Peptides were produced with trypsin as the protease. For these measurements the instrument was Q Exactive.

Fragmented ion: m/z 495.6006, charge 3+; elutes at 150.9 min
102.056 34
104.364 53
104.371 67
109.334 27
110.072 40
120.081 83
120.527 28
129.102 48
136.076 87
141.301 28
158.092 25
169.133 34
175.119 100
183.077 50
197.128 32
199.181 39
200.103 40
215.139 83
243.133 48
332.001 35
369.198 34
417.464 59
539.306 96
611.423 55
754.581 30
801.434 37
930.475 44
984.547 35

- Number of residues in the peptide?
  13 residues long.

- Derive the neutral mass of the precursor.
  By the relation M = (m/z − 1.00728) × 3, M is 1483.780 Da.

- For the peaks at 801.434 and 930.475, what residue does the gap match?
  The interval measures 129.041 and matches glutamate (E), residue mass 129.043.

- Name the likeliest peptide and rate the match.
  AQELLEYVGIGHR (confident, 99%)

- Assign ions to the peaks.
  102.056 immonium E, 110.072 immonium H, 136.076 immonium Y, 158.092 y1-NH3, 175.119 y1, 183.077 b2-NH3, 200.103 b2, 215.139 int EL-CO, 243.133 int EL, 369.198 y3, 539.306 y5, 801.434 y7, 930.475 y8